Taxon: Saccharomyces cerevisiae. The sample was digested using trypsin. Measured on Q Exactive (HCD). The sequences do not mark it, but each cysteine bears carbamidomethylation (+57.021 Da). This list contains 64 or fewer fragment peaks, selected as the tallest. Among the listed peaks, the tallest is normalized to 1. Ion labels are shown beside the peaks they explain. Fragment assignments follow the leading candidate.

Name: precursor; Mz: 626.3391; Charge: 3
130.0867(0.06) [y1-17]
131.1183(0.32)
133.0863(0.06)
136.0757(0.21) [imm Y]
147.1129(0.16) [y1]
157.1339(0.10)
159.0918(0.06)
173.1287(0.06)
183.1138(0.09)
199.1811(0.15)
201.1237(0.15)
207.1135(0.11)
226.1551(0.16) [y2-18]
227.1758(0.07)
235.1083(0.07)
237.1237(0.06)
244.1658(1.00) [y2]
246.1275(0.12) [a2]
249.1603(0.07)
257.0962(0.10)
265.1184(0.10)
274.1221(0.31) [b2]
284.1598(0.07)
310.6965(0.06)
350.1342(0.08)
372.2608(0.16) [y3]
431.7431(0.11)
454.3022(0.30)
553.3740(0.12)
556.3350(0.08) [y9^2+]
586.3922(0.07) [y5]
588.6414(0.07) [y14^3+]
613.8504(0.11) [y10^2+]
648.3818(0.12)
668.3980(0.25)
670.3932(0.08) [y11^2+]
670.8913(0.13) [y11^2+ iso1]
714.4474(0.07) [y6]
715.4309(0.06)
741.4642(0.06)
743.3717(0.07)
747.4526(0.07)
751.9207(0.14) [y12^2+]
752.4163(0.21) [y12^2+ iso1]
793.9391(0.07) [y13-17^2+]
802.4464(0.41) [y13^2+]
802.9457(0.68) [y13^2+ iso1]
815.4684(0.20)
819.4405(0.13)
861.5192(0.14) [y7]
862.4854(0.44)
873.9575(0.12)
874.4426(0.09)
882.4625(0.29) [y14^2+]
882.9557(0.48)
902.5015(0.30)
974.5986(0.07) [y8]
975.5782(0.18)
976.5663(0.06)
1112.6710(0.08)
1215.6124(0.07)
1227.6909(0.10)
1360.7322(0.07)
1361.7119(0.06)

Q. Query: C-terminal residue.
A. K, that is, lysine.

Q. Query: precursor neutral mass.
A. 1875.995 Da, the result of (m/z minus 1.00728) times 3.

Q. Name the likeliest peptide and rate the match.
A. ICTYIDHLFQTIKPK
Match confidence: 0.99
Another precursor seems to contribute: ILGHQVVDISFDVPLPK [z=3] - b2 227.1758, y4 454.3022, y5 553.3740, b6 648.3818, y6 668.3980, b7 747.4526, y7 815.4684, y8 902.5015